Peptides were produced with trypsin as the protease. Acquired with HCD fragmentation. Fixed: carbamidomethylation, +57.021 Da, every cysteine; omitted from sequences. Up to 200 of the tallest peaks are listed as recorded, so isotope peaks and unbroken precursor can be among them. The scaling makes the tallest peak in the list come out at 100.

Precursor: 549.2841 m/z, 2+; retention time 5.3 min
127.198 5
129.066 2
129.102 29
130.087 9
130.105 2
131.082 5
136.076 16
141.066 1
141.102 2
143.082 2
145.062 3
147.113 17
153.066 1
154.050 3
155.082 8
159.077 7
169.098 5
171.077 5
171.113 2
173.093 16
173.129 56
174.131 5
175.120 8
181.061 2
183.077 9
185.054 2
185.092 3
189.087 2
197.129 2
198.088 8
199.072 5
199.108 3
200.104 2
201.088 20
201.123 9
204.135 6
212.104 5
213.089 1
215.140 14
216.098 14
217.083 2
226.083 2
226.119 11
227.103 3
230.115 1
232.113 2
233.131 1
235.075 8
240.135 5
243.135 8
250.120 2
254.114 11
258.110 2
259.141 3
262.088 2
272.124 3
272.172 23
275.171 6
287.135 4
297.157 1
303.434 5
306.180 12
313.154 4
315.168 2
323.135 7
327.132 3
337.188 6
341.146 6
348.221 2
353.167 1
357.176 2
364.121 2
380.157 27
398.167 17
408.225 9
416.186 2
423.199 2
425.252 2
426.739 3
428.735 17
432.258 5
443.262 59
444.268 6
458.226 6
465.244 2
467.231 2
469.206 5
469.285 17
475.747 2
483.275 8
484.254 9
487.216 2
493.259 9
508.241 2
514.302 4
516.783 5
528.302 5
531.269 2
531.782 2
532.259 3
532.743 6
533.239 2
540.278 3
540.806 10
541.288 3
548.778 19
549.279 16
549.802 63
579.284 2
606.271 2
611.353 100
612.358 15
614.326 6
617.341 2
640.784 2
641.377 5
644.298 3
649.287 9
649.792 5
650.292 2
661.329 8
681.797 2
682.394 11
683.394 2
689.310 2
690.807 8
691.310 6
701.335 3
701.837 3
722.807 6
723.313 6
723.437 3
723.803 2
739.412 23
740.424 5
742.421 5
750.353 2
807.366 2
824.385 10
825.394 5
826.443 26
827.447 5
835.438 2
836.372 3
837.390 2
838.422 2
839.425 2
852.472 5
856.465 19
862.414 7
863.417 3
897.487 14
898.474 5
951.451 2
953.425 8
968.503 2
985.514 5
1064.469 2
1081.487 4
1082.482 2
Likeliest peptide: EAASGAPAPAAGK
How sure: 99%
Alternatives: -
Modifications: none
Precursor error: +2.1 ppm
Order taken from the database: E1-A2, P9-A10
Assigned peaks: [(129.102, "y1-H2O"), (130.087, "y1-NH3"), (130.105, "y1-H2O 13C"), (147.113, "y1"), (173.093, "a2"), (183.077, "b2-H2O"), (198.088, "internal ASG-H2O"), (200.104, "internal AAG"), (201.088, "b2"), (204.135, "y2"), (212.104, "internal AAS-H2O"), (216.098, "internal ASG"), (226.119, "internal GAP"), (230.115, "internal AAS"), (240.135, "internal APA"), (254.114, "b3-H2O"), (272.124, "b3"), (275.171, "y3"), (287.135, "internal AASG"), (297.157, "internal GAPA"), (306.180, "y7 2+"), (313.154, "internal SGAP"), (337.188, "internal APAP"), (341.146, "b4-H2O"), (398.167, "b5-H2O"), (408.225, "internal PAPAA"), (443.262, "y5"), (444.268, "y5 13C"), (465.244, "internal PAPAAG"), (469.206, "b6-H2O"), (487.216, "b6"), (514.302, "y6"), (540.278, "precursor-H2O 2+"), (611.353, "y7"), (612.358, "y7 13C"), (682.394, "y8"), (683.394, "y8 13C"), (739.412, "y9"), (826.443, "y10"), (827.447, "y10 13C"), (897.487, "y11"), (951.451, "b12")]